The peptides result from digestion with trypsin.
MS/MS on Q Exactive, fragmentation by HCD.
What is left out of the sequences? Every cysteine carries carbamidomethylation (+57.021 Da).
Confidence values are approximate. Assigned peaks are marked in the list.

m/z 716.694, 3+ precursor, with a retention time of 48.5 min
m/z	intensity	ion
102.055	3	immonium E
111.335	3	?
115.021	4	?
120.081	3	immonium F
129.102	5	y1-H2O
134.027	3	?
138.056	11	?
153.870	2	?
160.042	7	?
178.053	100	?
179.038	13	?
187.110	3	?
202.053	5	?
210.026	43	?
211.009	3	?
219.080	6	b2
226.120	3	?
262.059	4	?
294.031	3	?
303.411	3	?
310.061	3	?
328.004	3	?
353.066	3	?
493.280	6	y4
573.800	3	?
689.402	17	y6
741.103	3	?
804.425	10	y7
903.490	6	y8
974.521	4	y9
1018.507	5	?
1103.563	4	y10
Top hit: AM[Oxidation]PQTGTGVSVEAVDPVFQAK - probable, 90%
Elemental formula: C93H150N24O32S; Bonds covered: 7 of 20; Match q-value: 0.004; Peptide ends: one end was not made by the enzyme